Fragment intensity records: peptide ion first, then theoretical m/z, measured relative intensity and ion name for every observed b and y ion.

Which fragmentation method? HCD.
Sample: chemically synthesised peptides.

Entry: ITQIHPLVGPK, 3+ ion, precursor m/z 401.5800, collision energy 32
147.11 44 y1+
215.14 58 b2+
244.17 135 y2+
301.19 294 y3+
305.70 54 y6++
343.20 82 b3+
374.23 163 y7++
400.26 181 y4+
402.24 19 b7++
430.77 46 y8++
456.28 4 b4+
494.80 10 y9++
513.34 125 y5+
545.32 158 y10++
610.39 999 y6+
690.39 20 b6+
747.45 281 y7+
860.54 173 y8+

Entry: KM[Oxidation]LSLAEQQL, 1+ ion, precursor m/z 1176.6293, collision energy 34
260.16 453 y2+
276.14 623 b2+
388.22 344 y3+
389.22 716 b3+
476.25 780 b4+
588.30 206 y5+
589.34 988 b5+
660.37 999 b6+
701.38 218 y6+
789.42 939 b7+
901.50 205 y8+
917.48 750 b8+
1045.53 327 b9+

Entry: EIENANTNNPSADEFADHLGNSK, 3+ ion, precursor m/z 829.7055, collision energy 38
147.11 200 y1+
234.14 312 y2+
243.13 498 b2+
328.18 90 y6++
348.19 163 y3+
372.18 150 b3+
405.21 916 y4+
486.22 43 b4+
518.29 741 y5+
557.26 133 b5+
655.35 999 y6+
695.82 67 y13++
744.34 324 y14++
770.38 452 y7+
841.42 455 y8+
886.39 49 b8+
988.48 360 y9+
1117.53 237 y10+
1232.55 269 y11+
1255.55 58 b12+
1303.59 223 y12+
1390.62 220 y13+
1487.68 332 y14+